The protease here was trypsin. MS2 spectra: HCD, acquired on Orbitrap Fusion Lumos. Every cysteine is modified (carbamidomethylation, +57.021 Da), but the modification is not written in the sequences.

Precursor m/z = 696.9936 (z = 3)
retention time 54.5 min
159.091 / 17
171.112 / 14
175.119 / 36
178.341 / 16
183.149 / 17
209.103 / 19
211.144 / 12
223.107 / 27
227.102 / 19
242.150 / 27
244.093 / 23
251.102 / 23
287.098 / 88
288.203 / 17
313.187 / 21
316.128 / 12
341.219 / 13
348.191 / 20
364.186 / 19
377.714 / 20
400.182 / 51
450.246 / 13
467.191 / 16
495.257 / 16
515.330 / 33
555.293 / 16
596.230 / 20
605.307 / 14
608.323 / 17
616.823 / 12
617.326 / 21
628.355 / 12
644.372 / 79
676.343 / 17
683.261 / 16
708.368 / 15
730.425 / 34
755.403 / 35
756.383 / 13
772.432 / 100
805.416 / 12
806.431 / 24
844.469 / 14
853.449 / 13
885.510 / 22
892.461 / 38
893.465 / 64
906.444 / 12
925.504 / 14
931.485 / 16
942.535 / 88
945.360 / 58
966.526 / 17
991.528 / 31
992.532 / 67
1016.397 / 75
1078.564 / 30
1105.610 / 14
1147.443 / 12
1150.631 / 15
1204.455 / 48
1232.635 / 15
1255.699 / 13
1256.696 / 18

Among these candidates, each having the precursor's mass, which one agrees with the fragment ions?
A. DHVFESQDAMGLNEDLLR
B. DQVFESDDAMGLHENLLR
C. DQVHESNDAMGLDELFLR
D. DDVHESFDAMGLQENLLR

DDVHESFDAMGLQENLLR (D). Tally of matched b and y ions: 2 for A, 5 for B, 3 for C and 14 for D.

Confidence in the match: secure
Assigned peaks: 175.119 -> y1, 288.203 -> y2, 341.219 -> internal-NLL, 377.714 -> y6-H2O 2+, 467.191 -> b4, 515.330 -> y4, 596.230 -> b5, 644.372 -> y5, 683.261 -> b6, 755.403 -> y6-NH3, 772.432 -> y6, 885.510 -> y7, 925.504 -> y8-NH3, 942.535 -> y8, 945.360 -> b8, 1016.397 -> b9, 1147.443 -> b10, 1204.455 -> b11